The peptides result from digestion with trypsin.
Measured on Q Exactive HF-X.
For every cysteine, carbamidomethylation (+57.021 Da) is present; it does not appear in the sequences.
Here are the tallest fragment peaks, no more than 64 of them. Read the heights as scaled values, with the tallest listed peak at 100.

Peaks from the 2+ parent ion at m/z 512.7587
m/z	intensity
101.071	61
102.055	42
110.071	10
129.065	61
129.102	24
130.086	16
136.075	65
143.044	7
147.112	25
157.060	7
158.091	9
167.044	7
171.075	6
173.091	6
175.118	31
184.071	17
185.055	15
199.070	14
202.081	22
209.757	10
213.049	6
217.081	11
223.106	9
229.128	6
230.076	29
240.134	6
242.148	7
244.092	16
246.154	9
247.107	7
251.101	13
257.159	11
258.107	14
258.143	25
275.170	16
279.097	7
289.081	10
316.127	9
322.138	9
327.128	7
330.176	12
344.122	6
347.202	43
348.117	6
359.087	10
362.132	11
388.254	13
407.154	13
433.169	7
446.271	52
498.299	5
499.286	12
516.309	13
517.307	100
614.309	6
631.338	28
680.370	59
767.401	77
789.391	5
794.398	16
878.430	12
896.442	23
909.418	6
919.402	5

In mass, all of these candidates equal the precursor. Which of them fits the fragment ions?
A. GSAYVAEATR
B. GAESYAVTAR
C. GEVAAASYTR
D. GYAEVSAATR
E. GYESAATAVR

The answer is B. For the b and y ions, the match counts are 2 for A, 10 for B, 1 for C, 2 for D and 3 for E.

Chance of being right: 99%
Fragment annotation: y5 (517.307), y7 (767.401), Imm-Y (136.075), a2 (101.071), b2 (129.065), y6 (680.370), y4 (446.271), y3 (347.202), Imm-E (102.055), y1 (175.118), y8 (896.442), int ES-H2O (199.070), b3 (258.107), int SY (251.101), y3-NH3 (330.176), y8-H2O (878.430), int ES (217.081), y2 (246.154), y1-NH3 (158.091), int SY-CO (223.106), int SYA (322.138), b4-H2O (327.128), int TA (173.091), y2-NH3 (229.128)
Looks chimeric with: NDYDQLQK, 2+, precursor 512.24. Ions: y1 (147.112), b2 (230.076), y2 (275.170), y3 (388.254), y4 (516.309), y5 (631.338), y6 (794.398)